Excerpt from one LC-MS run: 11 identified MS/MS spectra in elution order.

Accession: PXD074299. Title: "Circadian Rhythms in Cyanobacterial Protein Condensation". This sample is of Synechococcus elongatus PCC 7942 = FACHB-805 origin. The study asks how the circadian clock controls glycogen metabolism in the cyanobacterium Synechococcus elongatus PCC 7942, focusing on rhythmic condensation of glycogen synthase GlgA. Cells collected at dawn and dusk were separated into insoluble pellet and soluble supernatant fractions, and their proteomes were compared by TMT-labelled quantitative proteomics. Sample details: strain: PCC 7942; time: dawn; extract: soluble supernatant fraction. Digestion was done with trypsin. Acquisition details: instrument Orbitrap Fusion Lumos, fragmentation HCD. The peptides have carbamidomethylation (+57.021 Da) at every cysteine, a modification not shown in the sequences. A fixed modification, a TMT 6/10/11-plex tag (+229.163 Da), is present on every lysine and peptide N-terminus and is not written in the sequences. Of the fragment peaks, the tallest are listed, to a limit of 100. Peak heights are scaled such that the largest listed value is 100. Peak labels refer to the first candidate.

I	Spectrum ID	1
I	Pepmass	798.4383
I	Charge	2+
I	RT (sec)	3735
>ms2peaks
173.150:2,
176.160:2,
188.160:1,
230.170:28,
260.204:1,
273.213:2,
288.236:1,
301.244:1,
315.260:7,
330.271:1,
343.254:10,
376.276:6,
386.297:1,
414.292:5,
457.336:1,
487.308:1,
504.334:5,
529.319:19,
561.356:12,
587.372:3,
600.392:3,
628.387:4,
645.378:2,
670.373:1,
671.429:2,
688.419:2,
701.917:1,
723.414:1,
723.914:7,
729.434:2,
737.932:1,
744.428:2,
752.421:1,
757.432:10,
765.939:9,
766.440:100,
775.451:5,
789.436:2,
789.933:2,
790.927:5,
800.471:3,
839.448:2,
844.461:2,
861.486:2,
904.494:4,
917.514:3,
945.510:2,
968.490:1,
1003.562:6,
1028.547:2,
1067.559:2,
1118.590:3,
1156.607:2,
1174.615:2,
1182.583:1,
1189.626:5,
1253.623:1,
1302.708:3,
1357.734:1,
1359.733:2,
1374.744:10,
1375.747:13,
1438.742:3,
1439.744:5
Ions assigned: 766.440 -> prec-CH4SO++, 230.170 -> tag ion, 529.319 -> b3, 343.254 -> b1, 757.432 -> b5, 315.260 -> a1, 376.276 -> y1, 1003.562 -> y7-CH4SO, 414.292 -> b2, 1189.626 -> y9-CH4SO, 775.451 -> y5-CH4SO, 504.334 -> y2, 904.494 -> y6-CH4SO, 628.387 -> b4, 587.372 -> y3-CH4SO, 917.514 -> a7, 1118.590 -> y8-CH4SO, 600.392 -> a4, 945.510 -> b7, 844.461 -> b6, 729.434 -> a5, 688.419 -> y4-CH4SO, 1028.547 -> b8-CH4SO, 789.933 -> prec-NH3++, 1067.559 -> y7, 1156.607 -> b9-CH4SO, 789.436 -> prec-H2O++, 839.448 -> y5, 1253.623 -> y9, 386.297 -> a2, 487.308 -> y2-NH3, 968.490 -> y6, 1182.583 -> y8, 752.421 -> y4
First choice: LADVESTM[+15.9949]QK (confident)
Precursor error: -1.4 ppm; Explained intensity: 72%; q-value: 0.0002; Protein: Ribosome-recycling factor (frr, Q31QY0)

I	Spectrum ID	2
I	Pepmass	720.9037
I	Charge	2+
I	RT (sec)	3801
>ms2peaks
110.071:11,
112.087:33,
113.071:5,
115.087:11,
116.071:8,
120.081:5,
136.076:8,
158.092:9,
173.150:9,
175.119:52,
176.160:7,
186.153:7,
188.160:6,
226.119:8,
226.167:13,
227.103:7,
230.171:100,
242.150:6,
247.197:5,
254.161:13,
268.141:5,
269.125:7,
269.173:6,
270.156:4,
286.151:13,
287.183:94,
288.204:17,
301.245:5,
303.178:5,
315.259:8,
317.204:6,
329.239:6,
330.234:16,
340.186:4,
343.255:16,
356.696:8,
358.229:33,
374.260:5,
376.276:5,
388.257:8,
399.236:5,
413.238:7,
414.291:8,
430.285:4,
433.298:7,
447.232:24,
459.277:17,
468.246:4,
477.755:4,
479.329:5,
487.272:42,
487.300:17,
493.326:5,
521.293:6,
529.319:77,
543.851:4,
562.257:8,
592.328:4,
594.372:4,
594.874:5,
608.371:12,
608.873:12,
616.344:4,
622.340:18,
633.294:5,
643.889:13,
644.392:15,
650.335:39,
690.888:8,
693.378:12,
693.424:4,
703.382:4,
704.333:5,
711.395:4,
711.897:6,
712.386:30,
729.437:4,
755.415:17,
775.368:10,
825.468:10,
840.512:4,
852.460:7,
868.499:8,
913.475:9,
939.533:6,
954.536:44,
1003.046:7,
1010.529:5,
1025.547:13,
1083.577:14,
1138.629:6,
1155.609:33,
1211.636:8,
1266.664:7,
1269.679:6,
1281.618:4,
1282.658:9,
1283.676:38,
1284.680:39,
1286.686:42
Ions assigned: 230.171 -> tag ion, 175.119 -> y1, 487.272 -> b2, 112.087 -> R-NH3 immonium, 358.229 -> b1, 712.386 -> b4, 459.277 -> a2, 487.300 -> y4, 330.234 -> a1, 1083.577 -> y9, 1025.547 -> b7, 286.151 -> y2-NH3, 825.468 -> b5, 158.092 -> y1-NH3, 711.897 -> prec-H2O++, 1138.629 -> b8, 303.178 -> y2, 399.236 -> y3-NH3, 729.437 -> y6, 468.246 -> int EPQL, 616.344 -> y5
First choice: QEPQLEALQR (confident)
Precursor error: -0.5 ppm; Explained intensity: 31%; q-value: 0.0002
Likely also present: SKTPLTEAVAAADSQGR/3 at m/z 720.74, with 447.232 -> y4, 562.257 -> y5, 633.294 -> y6, 704.333 -> y7, 775.368 -> y8

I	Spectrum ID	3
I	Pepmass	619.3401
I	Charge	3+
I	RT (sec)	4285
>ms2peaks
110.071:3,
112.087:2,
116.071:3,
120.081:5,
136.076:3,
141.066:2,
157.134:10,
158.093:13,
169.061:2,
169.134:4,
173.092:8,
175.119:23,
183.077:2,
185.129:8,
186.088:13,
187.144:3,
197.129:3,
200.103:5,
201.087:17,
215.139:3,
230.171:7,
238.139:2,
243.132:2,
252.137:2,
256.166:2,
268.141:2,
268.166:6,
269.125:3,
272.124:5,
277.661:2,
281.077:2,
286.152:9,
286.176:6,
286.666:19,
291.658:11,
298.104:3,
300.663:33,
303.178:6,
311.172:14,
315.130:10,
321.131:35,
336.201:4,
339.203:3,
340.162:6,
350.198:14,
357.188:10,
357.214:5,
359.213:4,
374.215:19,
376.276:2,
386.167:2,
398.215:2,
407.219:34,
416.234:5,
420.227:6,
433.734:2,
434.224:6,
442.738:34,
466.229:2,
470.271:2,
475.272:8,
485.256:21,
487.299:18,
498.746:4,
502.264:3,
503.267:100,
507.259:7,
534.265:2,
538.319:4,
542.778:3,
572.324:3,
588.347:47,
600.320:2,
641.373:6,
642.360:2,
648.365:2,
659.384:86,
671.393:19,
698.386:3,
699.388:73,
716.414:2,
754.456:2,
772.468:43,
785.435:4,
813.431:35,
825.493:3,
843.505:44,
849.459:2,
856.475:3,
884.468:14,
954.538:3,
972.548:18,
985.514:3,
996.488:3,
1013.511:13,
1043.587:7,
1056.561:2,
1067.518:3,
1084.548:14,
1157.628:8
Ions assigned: 503.267 -> b3, 659.384 -> y6, 699.388 -> b5, 588.347 -> y5, 843.505 -> y8, 772.468 -> y7, 813.431 -> b6, 175.119 -> y1, 485.256 -> b3-H2O, 374.215 -> y3, 671.393 -> a5, 972.548 -> y9, 487.299 -> y4, 201.087 -> int AE, 311.172 -> int PVN, 1084.548 -> b9, 884.468 -> b7, 186.088 -> int NA, 1013.511 -> b8, 158.093 -> y1-NH3, 315.130 -> int NAE, 157.134 -> int AI-CO, 357.188 -> y3-NH3, 286.152 -> y2-NH3, 173.092 -> int AT, 1157.628 -> y11, 185.129 -> int AI, 475.272 -> a3, 1043.587 -> y10, 230.171 -> tag ion, 286.176 -> int IAT, 641.373 -> y6-H2O, 303.178 -> y2, 268.166 -> int IAT-H2O, 357.214 -> int AIAT, 272.124 -> int AEA, 200.103 -> int AQ, 416.234 -> b2, 169.134 -> int PV-CO, 785.435 -> a6, 359.213 -> b1, 954.538 -> y9-H2O, 856.475 -> a7, 825.493 -> y8-H2O, 985.514 -> a8, 187.144 -> int TI-CO, 572.324 -> a4, 1067.518 -> b9-NH3, 197.129 -> int PV, 996.488 -> b8-NH3, 215.139 -> int TI, 754.456 -> y7-H2O, 386.167 -> int NAEA, 642.360 -> y6-NH3, 183.077 -> int AE-H2O, 1056.561 -> a9, 600.320 -> b4, 112.087 -> R-NH3 immonium, 256.166 -> int AIA, 470.271 -> y4-NH3
First choice: EGSPVNAEAIATIAQR (confident)
Precursor error: -0.9 ppm; Explained intensity: 75%; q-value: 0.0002; Protein: 1-(5-phosphoribosyl)-5-[(5-phosphoribosylamino)methylideneamino] imidazole-4-carboxamide isomerase (hisA, Q8GJM0)

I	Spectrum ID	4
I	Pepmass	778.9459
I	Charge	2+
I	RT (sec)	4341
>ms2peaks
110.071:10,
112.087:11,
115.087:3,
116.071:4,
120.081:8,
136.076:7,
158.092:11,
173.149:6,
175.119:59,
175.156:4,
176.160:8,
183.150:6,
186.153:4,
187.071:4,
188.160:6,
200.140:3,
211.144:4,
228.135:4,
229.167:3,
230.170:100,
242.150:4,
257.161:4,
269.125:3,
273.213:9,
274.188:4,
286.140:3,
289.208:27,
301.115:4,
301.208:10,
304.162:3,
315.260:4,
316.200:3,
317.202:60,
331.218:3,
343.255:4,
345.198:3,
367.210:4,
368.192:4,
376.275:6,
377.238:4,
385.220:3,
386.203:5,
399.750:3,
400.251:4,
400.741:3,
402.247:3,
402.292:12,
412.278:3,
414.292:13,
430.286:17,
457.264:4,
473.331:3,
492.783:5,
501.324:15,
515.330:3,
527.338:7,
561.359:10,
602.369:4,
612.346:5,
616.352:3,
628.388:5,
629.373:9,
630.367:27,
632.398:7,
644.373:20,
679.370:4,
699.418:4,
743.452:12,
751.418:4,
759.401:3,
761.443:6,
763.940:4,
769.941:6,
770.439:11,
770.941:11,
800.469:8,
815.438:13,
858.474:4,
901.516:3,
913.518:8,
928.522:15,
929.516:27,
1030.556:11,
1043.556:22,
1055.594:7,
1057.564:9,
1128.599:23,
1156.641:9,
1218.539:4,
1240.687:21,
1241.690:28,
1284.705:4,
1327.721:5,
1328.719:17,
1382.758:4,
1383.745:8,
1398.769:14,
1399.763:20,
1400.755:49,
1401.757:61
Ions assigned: 230.170 -> tag ion, 317.202 -> b1, 175.119 -> y1, 1241.690 -> y12 isotope, 929.516 -> y9, 289.208 -> a1, 1240.687 -> y12, 644.373 -> y6, 770.941 -> prec-NH3++ isotope, 112.087 -> R-NH3 immonium, 770.439 -> prec-NH3++, 1030.556 -> y10, 158.092 -> y1-NH3, 913.518 -> b7, 527.338 -> b3, 1055.594 -> b9, 769.941 -> prec-H2O++, 628.388 -> b4, 386.203 -> y3-NH3, 242.150 -> int AAV, 699.418 -> b5, 1382.758 -> b12, 858.474 -> y8, 759.401 -> y7, 286.140 -> int AVD, 304.162 -> y2, 385.220 -> y3-H2O
First choice: SPITAVDAAVVER (confident)
Precursor error: -0.0 ppm; Explained intensity: 43%; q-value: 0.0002; Protein: Secretion protein HlyD (Synpcc7942_1870, Q31M19)

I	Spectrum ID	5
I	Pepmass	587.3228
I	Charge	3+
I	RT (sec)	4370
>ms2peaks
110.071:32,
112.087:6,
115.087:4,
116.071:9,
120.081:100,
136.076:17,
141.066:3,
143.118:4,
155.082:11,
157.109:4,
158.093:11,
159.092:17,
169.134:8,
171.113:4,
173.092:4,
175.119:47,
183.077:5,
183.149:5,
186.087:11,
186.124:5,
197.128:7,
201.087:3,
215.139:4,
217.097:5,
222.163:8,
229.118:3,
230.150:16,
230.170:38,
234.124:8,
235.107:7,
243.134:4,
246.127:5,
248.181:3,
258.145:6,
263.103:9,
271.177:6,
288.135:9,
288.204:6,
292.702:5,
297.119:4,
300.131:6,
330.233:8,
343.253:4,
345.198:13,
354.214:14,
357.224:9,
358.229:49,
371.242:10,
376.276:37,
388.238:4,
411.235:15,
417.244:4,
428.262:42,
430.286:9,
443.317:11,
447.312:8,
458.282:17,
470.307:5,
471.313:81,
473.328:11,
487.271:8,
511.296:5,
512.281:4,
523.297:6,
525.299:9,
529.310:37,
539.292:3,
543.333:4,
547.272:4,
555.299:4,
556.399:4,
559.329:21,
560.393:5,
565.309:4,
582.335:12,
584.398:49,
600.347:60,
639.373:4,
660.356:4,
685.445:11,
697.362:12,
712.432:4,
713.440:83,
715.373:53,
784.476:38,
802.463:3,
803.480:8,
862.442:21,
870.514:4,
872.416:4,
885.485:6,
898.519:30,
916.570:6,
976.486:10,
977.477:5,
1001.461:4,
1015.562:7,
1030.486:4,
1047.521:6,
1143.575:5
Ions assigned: 120.081 -> F immonium, 713.440 -> b4, 471.313 -> b2, 600.347 -> y6, 715.373 -> y7, 584.398 -> b3, 358.229 -> b1, 175.119 -> y1, 428.262 -> y4, 230.170 -> tag ion, 784.476 -> b5, 529.310 -> y5, 898.519 -> b6, 862.442 -> y8, 411.235 -> y4-NH3, 354.214 -> y3-NH3, 697.362 -> y7-H2O, 582.335 -> y6-H2O, 158.093 -> y1-NH3, 186.087 -> int AN, 443.317 -> a2, 155.082 -> int GP, 685.445 -> a4, 976.486 -> y9, 371.242 -> y3, 263.103 -> int FD, 169.134 -> int PV-CO, 330.233 -> a1, 235.107 -> int FD-CO, 197.128 -> int PV, 1047.521 -> y10, 112.087 -> R-NH3 immonium, 977.477 -> y9 isotope, 183.077 -> int EA-H2O, 511.296 -> y5-H2O, 186.124 -> y3++, 870.514 -> a6, 215.139 -> int LE-CO, 243.134 -> int LE, 173.092 -> int AT, 512.281 -> y5-NH3, 1030.486 -> y10-NH3, 556.399 -> a3, 157.109 -> y1-H2O, 201.087 -> int EA
First choice: QILEANFDATGPVR (confident)
Precursor error: -0.1 ppm; Explained intensity: 69%; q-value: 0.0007

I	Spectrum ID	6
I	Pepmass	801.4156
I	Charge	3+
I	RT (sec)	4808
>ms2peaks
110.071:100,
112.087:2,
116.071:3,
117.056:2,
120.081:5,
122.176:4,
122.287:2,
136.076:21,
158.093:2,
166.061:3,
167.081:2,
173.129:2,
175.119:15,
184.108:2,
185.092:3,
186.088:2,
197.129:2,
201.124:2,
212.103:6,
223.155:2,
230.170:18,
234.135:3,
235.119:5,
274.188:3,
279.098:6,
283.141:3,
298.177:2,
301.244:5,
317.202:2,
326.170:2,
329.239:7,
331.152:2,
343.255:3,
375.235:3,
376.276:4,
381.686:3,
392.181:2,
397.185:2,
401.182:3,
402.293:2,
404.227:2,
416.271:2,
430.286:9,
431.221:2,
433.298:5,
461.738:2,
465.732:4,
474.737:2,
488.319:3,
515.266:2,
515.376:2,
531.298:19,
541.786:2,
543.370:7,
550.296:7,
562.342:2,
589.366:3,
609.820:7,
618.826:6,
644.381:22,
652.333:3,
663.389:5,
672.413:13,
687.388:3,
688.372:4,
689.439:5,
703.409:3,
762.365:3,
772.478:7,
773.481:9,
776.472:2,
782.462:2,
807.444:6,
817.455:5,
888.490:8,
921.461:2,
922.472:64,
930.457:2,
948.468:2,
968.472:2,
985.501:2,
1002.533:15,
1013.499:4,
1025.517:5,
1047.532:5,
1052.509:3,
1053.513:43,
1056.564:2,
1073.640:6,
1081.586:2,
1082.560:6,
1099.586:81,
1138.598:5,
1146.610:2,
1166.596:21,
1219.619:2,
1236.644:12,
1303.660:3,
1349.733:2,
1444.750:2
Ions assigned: 110.071 -> H immonium, 1099.586 -> y10, 922.472 -> b6, 1053.513 -> b7, 644.381 -> b4, 1166.596 -> b8, 136.076 -> Y immonium, 531.298 -> b3, 230.170 -> tag ion, 1002.533 -> y9, 175.119 -> y1, 1236.644 -> y11, 888.490 -> y8, 329.239 -> b1, 550.296 -> y10++, 609.820 -> y11-H2O++, 279.098 -> int YD, 618.826 -> y11++, 1082.560 -> y10-NH3, 212.103 -> int PN, 807.444 -> b5, 817.455 -> y7, 235.119 -> int HP, 301.244 -> a1, 1138.598 -> a8, 1025.517 -> a7, 375.235 -> y3, 1303.660 -> b9, 652.333 -> b9++, 589.366 -> y5, 283.141 -> int PNA, 401.182 -> int ANNT, 703.409 -> y6, 488.319 -> y4, 274.188 -> y2, 201.124 -> int TV, 158.093 -> y1-NH3, 985.501 -> y9-NH3, 416.271 -> b2, 1219.619 -> y11-NH3, 1349.733 -> y12, 184.108 -> int PN-CO, 397.185 -> int PNAN, 173.129 -> int TV-CO, 392.181 -> int DLY, 186.088 -> int NA, 112.087 -> R-NH3 immonium, 541.786 -> y10-NH3++
First choice: VSDLYDMIHPNANNTLTVR (confident)
Precursor error: -0.5 ppm; Explained intensity: 76%; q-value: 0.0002

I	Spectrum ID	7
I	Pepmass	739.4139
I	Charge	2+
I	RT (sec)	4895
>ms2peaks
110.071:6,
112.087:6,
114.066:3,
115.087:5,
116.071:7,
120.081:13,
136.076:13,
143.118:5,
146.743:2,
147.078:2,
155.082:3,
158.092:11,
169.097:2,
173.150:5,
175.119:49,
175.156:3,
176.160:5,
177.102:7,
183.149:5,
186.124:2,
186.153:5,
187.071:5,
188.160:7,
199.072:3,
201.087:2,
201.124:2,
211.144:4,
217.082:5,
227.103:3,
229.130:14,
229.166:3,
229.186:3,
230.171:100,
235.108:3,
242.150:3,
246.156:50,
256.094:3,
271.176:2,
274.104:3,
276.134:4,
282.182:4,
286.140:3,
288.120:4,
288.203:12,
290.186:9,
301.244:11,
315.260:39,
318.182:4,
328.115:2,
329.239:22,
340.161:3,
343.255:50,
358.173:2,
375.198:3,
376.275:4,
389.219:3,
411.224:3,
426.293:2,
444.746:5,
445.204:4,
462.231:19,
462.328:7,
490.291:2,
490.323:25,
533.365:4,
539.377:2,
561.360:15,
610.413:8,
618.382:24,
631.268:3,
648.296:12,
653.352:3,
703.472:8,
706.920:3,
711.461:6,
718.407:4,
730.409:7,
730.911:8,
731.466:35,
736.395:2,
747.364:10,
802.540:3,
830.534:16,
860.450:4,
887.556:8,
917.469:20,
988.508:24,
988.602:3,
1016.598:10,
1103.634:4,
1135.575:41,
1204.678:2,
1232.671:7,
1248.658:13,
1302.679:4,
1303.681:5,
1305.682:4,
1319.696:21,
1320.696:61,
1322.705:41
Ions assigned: 230.171 -> tag ion, 343.255 -> b1, 246.156 -> y2, 175.119 -> y1, 1135.575 -> y11, 315.260 -> a1, 731.466 -> b5, 490.323 -> b2, 988.508 -> y10, 618.382 -> b4, 917.469 -> y9, 462.231 -> y4, 830.534 -> b6, 561.360 -> b3, 229.130 -> y2-NH3, 120.081 -> F immonium, 648.296 -> y6, 158.092 -> y1-NH3, 1016.598 -> b8, 747.364 -> y7, 887.556 -> b7, 703.472 -> a5, 730.911 -> prec-H2O++ isotope, 1232.671 -> b10, 730.409 -> prec-H2O++, 462.328 -> a2, 112.087 -> R-NH3 immonium, 187.071 -> int GE, 217.082 -> int ES, 533.365 -> a3, 445.204 -> y4-NH3, 1103.634 -> b9, 860.450 -> y8, 276.134 -> int FAG, 288.120 -> int SEA, 988.602 -> a8, 256.094 -> int GES-H2O, 375.198 -> y3, 631.268 -> y6-NH3, 199.072 -> int ES-H2O, 274.104 -> int GES, 802.540 -> a6, 389.219 -> int FAGL, 286.140 -> int VGE, 242.150 -> int AGL, 1204.678 -> a10, 358.173 -> y3-NH3, 201.087 -> int EA
First choice: LFAGLVGESEAR (confident)
Precursor error: -0.5 ppm; Explained intensity: 66%; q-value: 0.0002; Protein: Uncharacterized AAA domain-containing protein ycf46 (Synpcc7942_1620, Q31MR9)

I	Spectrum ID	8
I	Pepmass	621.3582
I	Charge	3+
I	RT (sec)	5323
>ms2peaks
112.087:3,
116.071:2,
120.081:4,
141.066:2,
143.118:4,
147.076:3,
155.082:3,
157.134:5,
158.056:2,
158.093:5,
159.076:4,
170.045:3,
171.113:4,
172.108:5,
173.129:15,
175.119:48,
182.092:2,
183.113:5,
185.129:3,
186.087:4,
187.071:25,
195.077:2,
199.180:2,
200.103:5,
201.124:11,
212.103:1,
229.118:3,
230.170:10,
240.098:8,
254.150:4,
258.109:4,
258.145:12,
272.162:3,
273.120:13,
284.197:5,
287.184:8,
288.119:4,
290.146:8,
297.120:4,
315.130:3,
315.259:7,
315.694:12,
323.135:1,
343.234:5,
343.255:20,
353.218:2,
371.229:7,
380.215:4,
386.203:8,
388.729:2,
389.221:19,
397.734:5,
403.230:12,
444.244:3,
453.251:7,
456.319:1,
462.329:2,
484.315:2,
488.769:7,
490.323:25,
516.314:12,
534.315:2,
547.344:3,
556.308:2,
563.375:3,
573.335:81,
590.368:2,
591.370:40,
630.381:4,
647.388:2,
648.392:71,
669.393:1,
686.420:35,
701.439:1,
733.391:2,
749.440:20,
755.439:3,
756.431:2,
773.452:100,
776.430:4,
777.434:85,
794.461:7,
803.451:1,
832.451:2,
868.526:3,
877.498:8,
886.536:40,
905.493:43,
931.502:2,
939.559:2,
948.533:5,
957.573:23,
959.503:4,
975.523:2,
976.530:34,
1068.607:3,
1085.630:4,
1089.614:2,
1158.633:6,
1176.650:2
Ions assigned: 773.452 -> y7, 777.434 -> b5, 573.335 -> y5, 648.392 -> b4, 175.119 -> y1, 905.493 -> b6, 886.536 -> y8, 591.370 -> b3, 686.420 -> y6, 976.530 -> b7, 490.323 -> b2, 187.071 -> int GE, 957.573 -> y9, 343.255 -> b1, 749.440 -> a5, 173.129 -> int LS-CO, 273.120 -> y2-NH3, 403.230 -> y3, 516.314 -> y4, 258.145 -> int SLG, 201.124 -> int LS, 230.170 -> tag ion, 290.146 -> y2, 386.203 -> y3-NH3, 877.498 -> a6, 240.098 -> int EQ-H2O, 315.259 -> a1, 371.229 -> int LSLG, 1158.633 -> b9-H2O, 157.134 -> int AL-CO, 948.533 -> a7, 284.197 -> int LGL, 158.093 -> y1-NH3, 200.103 -> int QA, 172.108 -> int QA-CO, 183.113 -> int LS-H2O, 120.081 -> F immonium, 171.113 -> int LG, 297.120 -> int GEQ-H2O, 630.381 -> b4-H2O, 1085.630 -> y10, 143.118 -> int LG-CO, 254.150 -> int ALS-H2O, 258.109 -> int EQ, 159.076 -> int TG, 288.119 -> int TGE, 959.503 -> b7-NH3, 315.130 -> int GEQ, 563.375 -> a3, 868.526 -> y8-H2O, 229.118 -> int ID, 185.129 -> int AL, 755.439 -> y7-H2O, 272.162 -> int ALS, 112.087 -> R-NH3 immonium, 1068.607 -> y10-NH3, 556.308 -> y5-NH3, 1089.614 -> b8, 939.559 -> y9-H2O, 756.431 -> y7-NH3, 534.315 -> y10-H2O++, 462.329 -> a2, 141.066 -> int TG-H2O, 1176.650 -> b9, 669.393 -> y6-NH3
First choice: IFTGEQALSLGLIDR (confident)
Precursor error: +0.8 ppm; Explained intensity: 88%; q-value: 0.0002; Protein: Signal peptide peptidase A. Serine peptidase. MEROPS family S49 (Synpcc7942_1916, Q31LX3)

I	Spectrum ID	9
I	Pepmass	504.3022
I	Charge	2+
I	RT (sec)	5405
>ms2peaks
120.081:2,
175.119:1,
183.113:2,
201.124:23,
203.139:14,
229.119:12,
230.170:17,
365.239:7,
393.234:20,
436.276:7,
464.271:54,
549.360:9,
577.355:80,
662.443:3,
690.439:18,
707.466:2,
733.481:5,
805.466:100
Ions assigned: 805.466 -> b5, 577.355 -> b3, 464.271 -> b2, 201.124 -> int LD-CO, 393.234 -> b1, 690.439 -> b4, 230.170 -> tag ion, 203.139 -> y2, 229.119 -> int LD, 549.360 -> a3, 365.239 -> a1, 436.276 -> a2, 662.443 -> a4
First choice: YALLDLA (confident)
Precursor error: -0.3 ppm; Explained intensity: 97%; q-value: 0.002; Protein: D-alanyl-D-alanine dipeptidase (dpdX, Q8GAA2)

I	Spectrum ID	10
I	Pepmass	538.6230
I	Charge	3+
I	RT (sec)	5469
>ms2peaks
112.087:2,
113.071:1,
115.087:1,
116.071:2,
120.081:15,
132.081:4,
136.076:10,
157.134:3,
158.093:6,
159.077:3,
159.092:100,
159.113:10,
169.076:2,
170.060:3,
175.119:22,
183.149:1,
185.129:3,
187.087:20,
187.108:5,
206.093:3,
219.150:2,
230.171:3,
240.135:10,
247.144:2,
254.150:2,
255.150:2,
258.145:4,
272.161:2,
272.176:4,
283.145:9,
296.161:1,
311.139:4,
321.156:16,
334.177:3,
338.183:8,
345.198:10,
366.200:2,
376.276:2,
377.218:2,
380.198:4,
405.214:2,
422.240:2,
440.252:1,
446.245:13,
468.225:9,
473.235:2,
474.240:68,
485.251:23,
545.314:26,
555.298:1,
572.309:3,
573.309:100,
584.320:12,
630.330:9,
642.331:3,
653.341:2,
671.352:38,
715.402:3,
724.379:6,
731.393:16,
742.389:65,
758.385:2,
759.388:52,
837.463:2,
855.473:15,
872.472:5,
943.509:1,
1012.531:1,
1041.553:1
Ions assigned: 159.092 -> W immonium, 573.309 -> b3, 474.240 -> b2, 742.389 -> y6, 759.388 -> b4, 671.352 -> y5, 545.314 -> a3, 485.251 -> y3, 175.119 -> y1, 321.156 -> y2-NH3, 731.393 -> a4, 120.081 -> F immonium, 855.473 -> y7, 446.245 -> a2, 584.320 -> y4, 240.135 -> int ASV-H2O, 345.198 -> b1, 159.113 -> int SV-CO, 136.076 -> Y immonium, 468.225 -> y3-NH3, 283.145 -> int FY-CO, 338.183 -> y2, 158.093 -> y1-NH3, 724.379 -> y6-H2O, 872.472 -> b5, 187.108 -> int SV, 311.139 -> int FY, 258.145 -> int ASV, 185.129 -> int IA, 230.171 -> tag ion, 159.077 -> int AS, 157.134 -> int IA-CO, 334.177 -> int SVF, 405.214 -> int ASVF, 219.150 -> int VF-CO, 254.150 -> int IAS-H2O, 272.161 -> int IAS, 837.463 -> y7-H2O, 112.087 -> R-NH3 immonium, 247.144 -> int VF, 653.341 -> y5-H2O, 1012.531 -> b7-H2O, 1041.553 -> y8, 943.509 -> b6, 555.298 -> b3-H2O
First choice: DEVWIASVFYR (confident)
Precursor error: +1.2 ppm; Explained intensity: 90%; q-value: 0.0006; Protein: Cyanate hydratase (cynS, Q59948)

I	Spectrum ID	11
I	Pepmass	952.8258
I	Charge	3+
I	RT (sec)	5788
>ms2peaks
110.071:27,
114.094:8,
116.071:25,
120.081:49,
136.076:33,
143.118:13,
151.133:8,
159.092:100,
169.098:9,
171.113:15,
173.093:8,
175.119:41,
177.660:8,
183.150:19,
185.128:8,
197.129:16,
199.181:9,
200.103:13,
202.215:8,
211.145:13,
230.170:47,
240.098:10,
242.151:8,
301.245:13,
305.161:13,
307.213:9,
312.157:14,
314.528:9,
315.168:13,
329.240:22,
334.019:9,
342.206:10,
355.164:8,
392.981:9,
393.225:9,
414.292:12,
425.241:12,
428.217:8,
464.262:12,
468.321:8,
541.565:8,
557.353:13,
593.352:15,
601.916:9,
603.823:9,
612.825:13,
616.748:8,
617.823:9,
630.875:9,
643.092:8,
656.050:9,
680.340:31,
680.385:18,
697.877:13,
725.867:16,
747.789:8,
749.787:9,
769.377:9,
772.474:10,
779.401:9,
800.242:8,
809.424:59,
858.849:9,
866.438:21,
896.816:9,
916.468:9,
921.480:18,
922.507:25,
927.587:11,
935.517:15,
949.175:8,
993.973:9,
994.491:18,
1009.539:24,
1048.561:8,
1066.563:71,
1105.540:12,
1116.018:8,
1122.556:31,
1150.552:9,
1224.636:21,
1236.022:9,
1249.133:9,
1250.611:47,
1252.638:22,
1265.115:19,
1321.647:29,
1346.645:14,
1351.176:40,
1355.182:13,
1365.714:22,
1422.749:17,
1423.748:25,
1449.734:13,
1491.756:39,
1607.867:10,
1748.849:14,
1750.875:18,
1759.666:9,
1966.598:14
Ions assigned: 159.092 -> W immonium, 1066.563 -> b8, 809.424 -> b5, 120.081 -> F immonium, 1250.611 -> y11, 230.170 -> tag ion, 175.119 -> y1, 1491.756 -> y14, 136.076 -> Y immonium, 1122.556 -> y10, 680.340 -> y6, 1321.647 -> y12, 1423.748 -> b11 isotope, 922.507 -> b6, 1009.539 -> b7, 1365.714 -> b10, 1252.638 -> b9, 866.438 -> y8, 1224.636 -> a9, 680.385 -> b4, 994.491 -> y9, 1422.749 -> b11, 593.352 -> b3, 171.113 -> int LG, 200.103 -> int AQ, 143.118 -> int LG-CO, 305.161 -> y2-NH3, 315.168 -> int QSV, 464.262 -> y4, 1105.540 -> y10-NH3, 779.401 -> y7, 185.128 -> int IA, 1048.561 -> b8-H2O, 242.151 -> int GIA
First choice: YSISELSGWLGIAQQQSVSEAAFR (confident)
Precursor error: -3.5 ppm; Explained intensity: 54%; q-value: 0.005